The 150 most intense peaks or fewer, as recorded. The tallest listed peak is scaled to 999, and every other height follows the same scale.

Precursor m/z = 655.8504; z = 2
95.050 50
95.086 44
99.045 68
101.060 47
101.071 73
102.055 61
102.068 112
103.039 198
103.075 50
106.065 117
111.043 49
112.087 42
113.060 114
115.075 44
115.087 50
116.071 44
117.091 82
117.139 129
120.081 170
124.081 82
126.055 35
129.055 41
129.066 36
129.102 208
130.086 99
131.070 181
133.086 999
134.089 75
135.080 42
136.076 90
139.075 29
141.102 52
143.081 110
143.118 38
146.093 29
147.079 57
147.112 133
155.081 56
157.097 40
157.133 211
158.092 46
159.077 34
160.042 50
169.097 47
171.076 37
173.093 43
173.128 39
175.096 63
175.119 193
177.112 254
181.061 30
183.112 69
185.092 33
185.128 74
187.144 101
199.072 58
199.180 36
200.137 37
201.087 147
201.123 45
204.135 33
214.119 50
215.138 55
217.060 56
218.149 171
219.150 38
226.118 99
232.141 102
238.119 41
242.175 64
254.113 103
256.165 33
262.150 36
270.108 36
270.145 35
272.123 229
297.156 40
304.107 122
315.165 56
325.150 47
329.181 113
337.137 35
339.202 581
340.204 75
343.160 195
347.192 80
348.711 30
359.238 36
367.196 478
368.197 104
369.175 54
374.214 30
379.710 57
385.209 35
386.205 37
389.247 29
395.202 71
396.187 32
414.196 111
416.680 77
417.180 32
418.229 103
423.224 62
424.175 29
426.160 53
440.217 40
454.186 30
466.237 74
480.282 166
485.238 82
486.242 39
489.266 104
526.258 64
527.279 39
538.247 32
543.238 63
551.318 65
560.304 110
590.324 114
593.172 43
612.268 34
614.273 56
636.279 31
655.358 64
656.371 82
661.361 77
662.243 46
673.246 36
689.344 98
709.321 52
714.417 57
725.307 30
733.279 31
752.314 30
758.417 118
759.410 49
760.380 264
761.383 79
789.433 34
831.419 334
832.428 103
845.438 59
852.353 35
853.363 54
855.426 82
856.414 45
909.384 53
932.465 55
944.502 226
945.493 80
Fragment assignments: 147.112 is y(1), 218.149 is y(2), 347.192 is y(3), 418.229 is y(4), 489.266 is y(5), 560.304 is y(6), 689.344 is y(7), 760.380 is y(8), 831.419 is y(9), 944.502 is y(10), 254.113 is b(3), 367.196 is b(4), 480.282 is b(5), 551.318 is b(6), 129.102 is y(1)-H2O, 130.086 is y(1)-NH3, 200.137 is y(2)-H2O, 201.123 is y(2)-NH3, 329.181 is y(3)-H2O, 155.081 is a(2), 226.118 is a(3), 339.202 is a(4), 214.119 is int. AAA, 256.165 is int. AAI, 272.123 is int. AAE, 343.160 is int. AAEA, 385.209 is int. LAAE, 101.071 is immonium Q, 102.055 is immonium E, 219.150 is y(2) iso1, 340.204 is a(4) iso1, 368.197 is b(4) iso1, 761.383 is y(8) iso1, 832.428 is y(9) iso1
Top hit: (pyro)-QAAILAAEAAAEAK
Probability: 0.99
Modifications: cyclisation to pyroglutamate on the N-terminus | Molecular formula: C57H95N15O20 | Precursor error: -1.2 ppm | Explained intensity: 36% | Source protein: Spfh domain/band 7 family protein, putative (MSMEG_1517, A0QSL1) | Location: 327-340 | Protein's organism: Mycolicibacterium smegmatis | Stretches of unproven order: Q1-A3

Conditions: The sample originates from Mycolicibacterium smegmatis MC2 155. Recorded for this sample: strain: MC2155; treatment: anti-FLAG co-immunoprecipitation. The peptides result from digestion with trypsin. The mass spectrometer was Q Exactive.